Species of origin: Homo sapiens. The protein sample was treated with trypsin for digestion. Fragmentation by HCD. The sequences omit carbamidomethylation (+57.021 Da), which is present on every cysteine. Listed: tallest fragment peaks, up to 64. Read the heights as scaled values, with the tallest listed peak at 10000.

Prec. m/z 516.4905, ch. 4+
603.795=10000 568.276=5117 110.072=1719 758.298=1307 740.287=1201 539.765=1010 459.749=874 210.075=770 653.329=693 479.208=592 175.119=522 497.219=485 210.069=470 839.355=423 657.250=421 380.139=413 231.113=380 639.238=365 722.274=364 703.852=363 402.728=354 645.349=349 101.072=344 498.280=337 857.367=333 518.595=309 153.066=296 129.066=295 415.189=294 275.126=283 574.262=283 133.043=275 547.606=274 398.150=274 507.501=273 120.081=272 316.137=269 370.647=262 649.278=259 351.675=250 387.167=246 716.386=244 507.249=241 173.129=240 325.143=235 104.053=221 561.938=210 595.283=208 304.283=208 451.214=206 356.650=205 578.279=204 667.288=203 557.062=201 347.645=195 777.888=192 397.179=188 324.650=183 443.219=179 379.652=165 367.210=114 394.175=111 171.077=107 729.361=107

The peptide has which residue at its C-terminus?
R (arginine).

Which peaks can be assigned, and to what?
175.119 y1 +R; 367.210 y6²⁺; 402.728 y7²⁺ +A; 459.749 y8²⁺ +N; 539.765 y9²⁺ +C; 568.276 y10²⁺ +G; 603.795 y11²⁺ +A; 653.329 y12²⁺ +V; 703.852 y13²⁺ +T; 398.150 b3 +EMH; 497.219 b4 +V; 657.250 b5 +C; 758.298 b6 +T; 379.652 b6²⁺; 857.367 b7 +V; 498.280 y4-NH3; 645.349 y5-NH3; 716.386 y6-NH3; 595.283 y11-NH3²⁺; 380.139 b3-H2O; 479.208 b4-H2O; 639.238 b5-H2O; 740.287 b6-H2O; 370.647 b6-H2O²⁺; 839.355 b7-H2O; 101.072 AG-CO internal; 129.066 AG internal; 104.053 immonium M; 110.072 immonium H; 120.081 immonium F; 133.043 immonium C(cam)

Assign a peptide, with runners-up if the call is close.
EMHVCTVAGCNAAFPSRR
Estimated probability: 0.99

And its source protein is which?
Zinc finger protein basonuclin-2 (BNC2, Q6ZN30), residues 859 to 876.